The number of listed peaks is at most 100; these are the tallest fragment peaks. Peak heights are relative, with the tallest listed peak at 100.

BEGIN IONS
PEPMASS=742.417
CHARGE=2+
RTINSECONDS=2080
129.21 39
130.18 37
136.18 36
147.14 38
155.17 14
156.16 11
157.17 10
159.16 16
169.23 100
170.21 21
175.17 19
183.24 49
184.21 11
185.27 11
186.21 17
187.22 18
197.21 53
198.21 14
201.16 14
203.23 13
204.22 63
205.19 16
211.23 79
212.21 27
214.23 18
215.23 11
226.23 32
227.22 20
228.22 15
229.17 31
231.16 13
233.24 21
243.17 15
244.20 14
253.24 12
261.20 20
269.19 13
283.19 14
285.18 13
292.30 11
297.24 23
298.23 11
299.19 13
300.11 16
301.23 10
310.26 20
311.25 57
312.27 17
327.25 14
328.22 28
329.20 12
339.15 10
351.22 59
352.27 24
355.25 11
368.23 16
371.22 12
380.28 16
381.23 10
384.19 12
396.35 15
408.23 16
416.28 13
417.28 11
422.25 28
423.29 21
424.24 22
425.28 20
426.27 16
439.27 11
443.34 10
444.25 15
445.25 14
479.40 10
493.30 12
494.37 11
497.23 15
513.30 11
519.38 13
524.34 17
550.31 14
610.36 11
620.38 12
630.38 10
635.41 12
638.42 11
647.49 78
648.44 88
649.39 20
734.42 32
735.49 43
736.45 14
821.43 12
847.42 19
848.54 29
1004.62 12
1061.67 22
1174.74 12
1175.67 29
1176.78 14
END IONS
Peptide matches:
1. IPVNGGVLSPGAAFGK | 99%
Mods: none
Explained intensity: 28%
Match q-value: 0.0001
Species: Apis mellifera
Measured neutral mass: 1482.819 Da
Stretches of unproven order: I1-P2, G5-V7
Fragment assignments: 129.21 is y1-H2O+, 147.14 is y1+, 183.24 is a2+, 204.22 is y2+, 211.23 is b2+, 292.30 is b3-H2O+, 310.26 is b3+, 351.22 is y3+, 396.35 is a4+, 422.25 is y4+, 424.24 is b4+, 493.30 is y5+, 550.31 is y6+, 620.38 is b7-NH3+, 630.38 is y7-NH3+, 647.49 is y7+, 734.42 is y8+, 847.42 is y9+, 1174.74 is y13+

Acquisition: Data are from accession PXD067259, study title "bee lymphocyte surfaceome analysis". Species sampled: Apis mellifera. Sample conditions: material: hemocytes; extract: cell-surface tryptic shaving peptides. Digest: trypsin. The peptide ions were fragmented by HCD; the mass spectrometer was Orbitrap Exploris 240. Fragments were measured at unit resolution, so match them within 0.5 m/z.